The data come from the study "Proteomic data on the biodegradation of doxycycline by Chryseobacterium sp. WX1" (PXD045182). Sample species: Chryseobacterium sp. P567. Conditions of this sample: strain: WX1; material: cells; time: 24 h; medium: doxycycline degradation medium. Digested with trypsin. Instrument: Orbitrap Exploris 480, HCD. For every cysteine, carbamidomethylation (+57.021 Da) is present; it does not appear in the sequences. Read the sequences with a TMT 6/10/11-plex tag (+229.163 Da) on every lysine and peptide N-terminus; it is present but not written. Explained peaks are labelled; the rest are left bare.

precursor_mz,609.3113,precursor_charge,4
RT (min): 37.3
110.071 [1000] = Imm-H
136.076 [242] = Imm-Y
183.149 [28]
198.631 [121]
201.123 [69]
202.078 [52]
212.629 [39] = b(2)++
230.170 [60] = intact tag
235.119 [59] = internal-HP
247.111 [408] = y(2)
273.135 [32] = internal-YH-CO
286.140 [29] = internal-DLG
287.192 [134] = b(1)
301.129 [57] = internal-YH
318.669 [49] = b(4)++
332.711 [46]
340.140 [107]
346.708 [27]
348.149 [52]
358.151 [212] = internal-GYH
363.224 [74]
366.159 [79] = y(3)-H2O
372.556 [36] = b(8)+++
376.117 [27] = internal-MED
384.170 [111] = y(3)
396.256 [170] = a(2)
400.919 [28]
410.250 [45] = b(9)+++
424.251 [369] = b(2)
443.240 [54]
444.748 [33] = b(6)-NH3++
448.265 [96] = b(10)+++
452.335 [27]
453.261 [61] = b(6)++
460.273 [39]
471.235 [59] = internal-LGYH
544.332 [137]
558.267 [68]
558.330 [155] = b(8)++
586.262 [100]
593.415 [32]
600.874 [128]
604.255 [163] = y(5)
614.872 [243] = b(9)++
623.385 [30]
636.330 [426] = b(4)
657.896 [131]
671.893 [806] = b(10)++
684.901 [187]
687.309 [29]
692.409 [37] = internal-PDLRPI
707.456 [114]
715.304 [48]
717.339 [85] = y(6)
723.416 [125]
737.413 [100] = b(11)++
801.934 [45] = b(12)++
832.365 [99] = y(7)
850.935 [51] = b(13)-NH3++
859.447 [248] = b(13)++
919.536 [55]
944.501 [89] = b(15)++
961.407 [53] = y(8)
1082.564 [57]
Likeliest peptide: GHPDLRPILNMEDLGYHPM
ID confidence: 0.99
PTMs: only the fixed ones
Elemental formula: C105[13C]4H169N28[15N]O30S2
Precursor mass error: +1.0 ppm
Backbone bonds with an ion: 14 of 18
Observed mass: 2433.216 Da
Cleavage: one end was not made by the enzyme